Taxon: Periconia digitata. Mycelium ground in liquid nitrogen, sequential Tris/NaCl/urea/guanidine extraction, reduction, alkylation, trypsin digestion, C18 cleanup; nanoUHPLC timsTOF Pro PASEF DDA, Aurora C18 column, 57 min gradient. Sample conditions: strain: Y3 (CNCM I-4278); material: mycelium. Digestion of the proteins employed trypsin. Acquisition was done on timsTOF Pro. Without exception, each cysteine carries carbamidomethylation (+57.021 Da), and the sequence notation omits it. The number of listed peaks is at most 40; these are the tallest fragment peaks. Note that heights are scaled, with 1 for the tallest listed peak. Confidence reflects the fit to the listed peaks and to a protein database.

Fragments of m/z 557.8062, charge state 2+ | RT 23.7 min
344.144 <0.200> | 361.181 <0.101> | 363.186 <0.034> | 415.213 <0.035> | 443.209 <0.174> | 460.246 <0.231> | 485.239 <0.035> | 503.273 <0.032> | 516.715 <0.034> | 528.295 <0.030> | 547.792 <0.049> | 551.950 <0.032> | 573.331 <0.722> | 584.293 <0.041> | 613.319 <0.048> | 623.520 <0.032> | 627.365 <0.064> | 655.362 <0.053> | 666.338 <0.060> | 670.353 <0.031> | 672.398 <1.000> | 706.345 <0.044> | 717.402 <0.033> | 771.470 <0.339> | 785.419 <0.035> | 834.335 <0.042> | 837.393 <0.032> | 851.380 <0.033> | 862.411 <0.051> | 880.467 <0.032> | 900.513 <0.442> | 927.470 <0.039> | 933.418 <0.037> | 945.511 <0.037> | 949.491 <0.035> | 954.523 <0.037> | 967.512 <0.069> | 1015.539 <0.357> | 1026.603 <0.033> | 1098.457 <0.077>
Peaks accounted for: {"361.181": "y3 +GER", "460.246": "y4 +V", "573.331": "y5 +L", "672.398": "y6 +V", "771.470": "y7 +V", "900.513": "y8 +E", "1015.539": "y9 +D", "344.144": "b3 +VDE", "443.209": "b4 +V", "655.362": "b6 +VL", "415.213": "a4", "627.365": "a6"}
Proposed peptides:
  VDEVVLVGER (prob. 0.99)
Modifications: none; Elemental formula: C48H83N13O17; Monoisotopic mass: 1113.6030 Da; Mass error: -4.6 ppm; Explained intensity: 77%; Protein match: NAD-dependent epimerase/dehydratase domain-containing protein (PDIGIT_LOCUS4509, A0A9W4U8M2); Position in protein: 254-263